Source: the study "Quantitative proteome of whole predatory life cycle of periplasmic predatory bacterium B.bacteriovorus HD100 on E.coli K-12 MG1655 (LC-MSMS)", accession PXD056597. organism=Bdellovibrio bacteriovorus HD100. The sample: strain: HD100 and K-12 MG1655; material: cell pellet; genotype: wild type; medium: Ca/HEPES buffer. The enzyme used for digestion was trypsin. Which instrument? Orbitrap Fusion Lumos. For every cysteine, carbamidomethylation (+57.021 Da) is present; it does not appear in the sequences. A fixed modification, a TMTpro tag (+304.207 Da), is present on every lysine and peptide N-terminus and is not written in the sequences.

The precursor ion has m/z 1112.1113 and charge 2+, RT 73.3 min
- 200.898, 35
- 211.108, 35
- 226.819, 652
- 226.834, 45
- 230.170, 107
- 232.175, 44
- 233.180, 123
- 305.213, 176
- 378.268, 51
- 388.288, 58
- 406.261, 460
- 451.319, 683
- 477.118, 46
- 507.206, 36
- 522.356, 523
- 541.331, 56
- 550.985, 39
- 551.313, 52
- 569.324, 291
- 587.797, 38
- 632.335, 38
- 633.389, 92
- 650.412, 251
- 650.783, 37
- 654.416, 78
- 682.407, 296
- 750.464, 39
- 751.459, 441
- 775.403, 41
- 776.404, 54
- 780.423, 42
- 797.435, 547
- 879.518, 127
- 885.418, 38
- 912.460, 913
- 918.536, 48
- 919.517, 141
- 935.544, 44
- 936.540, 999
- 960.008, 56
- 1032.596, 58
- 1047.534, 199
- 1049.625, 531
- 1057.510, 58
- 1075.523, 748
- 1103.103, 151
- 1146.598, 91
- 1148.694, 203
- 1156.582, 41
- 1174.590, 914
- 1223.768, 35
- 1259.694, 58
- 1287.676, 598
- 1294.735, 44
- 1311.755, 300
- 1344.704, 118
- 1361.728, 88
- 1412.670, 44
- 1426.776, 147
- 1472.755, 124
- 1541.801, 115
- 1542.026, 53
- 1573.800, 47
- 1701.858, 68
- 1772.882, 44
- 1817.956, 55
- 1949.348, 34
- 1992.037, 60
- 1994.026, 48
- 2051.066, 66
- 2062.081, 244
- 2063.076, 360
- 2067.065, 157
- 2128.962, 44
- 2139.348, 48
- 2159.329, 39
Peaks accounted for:
451.319 y1 +K
522.356 y2 +A
650.412 y3 +Q
751.459 y4 +T
879.518 y5 +Q
936.540 y6 +G
1049.625 y7 +I
1148.694 y8 +V
1311.755 y9 +Y
1426.776 y10 +D
1541.801 y11 +D
1817.956 y13 +YL
406.261 b1 +T
569.324 b2 +Y
682.407 b3 +L
797.435 b4 +D
912.460 b5 +D
1075.523 b6 +Y
1174.590 b7 +V
1287.676 b8 +I
1344.704 b9 +G
1472.755 b10 +Q
1573.800 b11 +T
1701.858 b12 +Q
1772.882 b13 +A
633.389 y3-NH3
918.536 y6-H2O
919.517 y6-NH3
1032.596 y7-NH3
1294.735 y9-NH3
551.313 b2-H2O
1057.510 b6-H2O
1156.582 b7-H2O
378.268 a1
541.331 a2
654.416 a3
1047.534 a6
1146.598 a7
1103.103 parent-H2O²⁺
507.206 internal YLDD
305.213 intact tag
Match: TYLDDYVIGQTQAK
Reliability: 99%
Chemical formula: C88[13C]14H161N19[15N]4O31
Theoretical neutral mass: 2222.2080 Da
Mass error: +0.0 ppm
Intensity explained: 78%
Backbone bonds with an ion: 13 of 13
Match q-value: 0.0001
From protein: ATP-dependent Clp protease ATP-binding subunit ClpX (clpX, Q6MH12)
Location: 69-82